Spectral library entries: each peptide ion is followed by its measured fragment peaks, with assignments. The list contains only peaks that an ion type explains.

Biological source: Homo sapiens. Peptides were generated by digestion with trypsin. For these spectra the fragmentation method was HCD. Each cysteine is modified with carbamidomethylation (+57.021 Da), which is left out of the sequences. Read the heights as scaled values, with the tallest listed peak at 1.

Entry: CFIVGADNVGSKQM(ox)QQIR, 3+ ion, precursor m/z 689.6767
101.072 : 0.06 [imm Q], 104.053 : 0.06 [imm M], 120.081 : 0.10 [imm F], 133.043 : 0.12 [a1+], 175.119 : 0.21 [y1+], 280.112 : 1.00 [a2+],
288.204 : 0.06 [y2+], 308.107 : 0.91 [b2+], 393.196 : 0.14 [a3+], 421.191 : 0.52 [b3+], 544.322 : 0.03 [y4+], 546.286 : 0.04 [y9++],
652.841 : 0.11 [y11++], 710.357 : 0.09 [y12++], 742.385 : 0.33 [y14-CH4SO++], 745.877 : 0.06 [y13++], 765.381 : 0.05 [y14-H2O++], 765.876 : 0.07 [y14-NH3++],
774.384 : 0.72 [y14++], 791.919 : 0.27 [y15-CH4SO++], 815.411 : 0.05 [y15-NH3++], 819.413 : 0.12 [y6+], 823.918 : 0.72 [y15++], 848.463 : 0.16 [y16-CH4SO++],
871.950 : 0.05 [y16-NH3++], 880.460 : 0.46 [y16++], 953.995 : 0.04 [y17++], 1027.564 : 0.10 [y9-CH4SO+], 1091.565 : 0.23 [y9+]
Conf.: firm, 99%

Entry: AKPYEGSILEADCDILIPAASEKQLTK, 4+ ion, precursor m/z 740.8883
102.055 : 0.06 [imm E], 129.102 : 0.34 [y1-H2O+], 133.043 : 0.06 [imm C(cam)], 136.076 : 0.05 [imm Y], 187.144 : 0.05 [internal-LT-CO], 199.181 : 0.09 [internal-IL-CO],
200.139 : 0.14 [b2+], 215.139 : 0.05 [internal-LT], 227.175 : 0.10 [internal-IL], 229.118 : 0.06 [internal-DI], 243.134 : 0.08 [internal-LE], 276.065 : 0.12 [internal-DC],
342.202 : 0.13 [internal-DIL], 389.148 : 0.10 [internal-CDI], 390.165 : 0.07 [internal-PYE], 391.092 : 0.10 [internal-DCD], 447.188 : 0.04 [internal-PYEG], 462.129 : 0.05 [internal-ADCD],
502.234 : 0.09 [internal-CDIL], 504.174 : 0.08 [internal-DCDI], 536.804 : 0.60 [y10++], 593.346 : 0.14 [y11++], 629.291 : 0.06 [b6-NH3+], 647.304 : 0.07 [internal-PYEGSI],
649.888 : 0.15 [y12++], 706.431 : 0.10 [y13++], 715.343 : 0.05 [b7-H2O+], 733.353 : 0.11 [b7+], 763.943 : 0.11 [y14++], 828.419 : 0.08 [b8-H2O+],
833.470 : 0.06 [y7+], 843.960 : 0.11 [y15++], 846.435 : 0.31 [b8+], 901.473 : 0.11 [y16++], 904.517 : 0.05 [y8+], 936.989 : 0.12 [y17++],
959.520 : 0.17 [b9+], 975.550 : 0.05 [y9+], 1001.514 : 0.08 [y18++], 1072.600 : 1.00 [y10+], 1088.562 : 0.10 [b10+], 1159.599 : 0.04 [b11+],
1185.683 : 0.12 [y11+], 1274.622 : 0.06 [b12+], 1298.779 : 0.08 [y12+]
Conf.: firm, 99%

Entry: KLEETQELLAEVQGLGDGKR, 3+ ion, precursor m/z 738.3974
175.119 : 0.23 [y1+], 185.128 : 0.05 [internal-LA], 201.087 : 0.14 [internal-AE], 227.175 : 0.08 [internal-LL], 228.134 : 0.10 [internal-VQ], 360.236 : 0.38 [y3+],
406.722 : 0.12 [y8-H2O++], 407.218 : 0.13 [y8-NH3++], 415.731 : 0.06 [y8++], 429.716 : 0.04 [b7++], 430.215 : 0.05 [b7++ iso1], 465.259 : 0.05 [y9++],
486.255 : 0.10 [b8++], 532.284 : 0.39 [y5+], 542.798 : 0.14 [b9++], 578.314 : 0.15 [b10++], 601.307 : 0.12 [b5+], 642.835 : 0.09 [b11++],
645.367 : 0.16 [y6+], 702.390 : 1.00 [y7+], 729.369 : 0.09 [b6+], 732.724 : 0.05 [precursor-NH3+++], 812.441 : 0.09 [y8-H2O+], 813.422 : 0.20 [y8-NH3+],
830.448 : 0.69 [y8+], 857.452 : 0.04 [y16++], 858.423 : 0.47 [b7+], 929.519 : 0.35 [y9+], 953.487 : 0.05 [b8-H2O+], 971.503 : 0.48 [b8+],
986.508 : 0.08 [y18++], 1041.549 : 0.11 [y10-NH3+], 1043.038 : 0.09 [y19++], 1058.547 : 0.26 [y10+], 1084.589 : 0.35 [b9+], 1129.599 : 0.39 [y11+],
1155.632 : 0.20 [b10+], 1242.677 : 0.13 [y12+], 1284.666 : 0.34 [b11+], 1383.732 : 0.08 [b12+]
Conf.: firm, 99%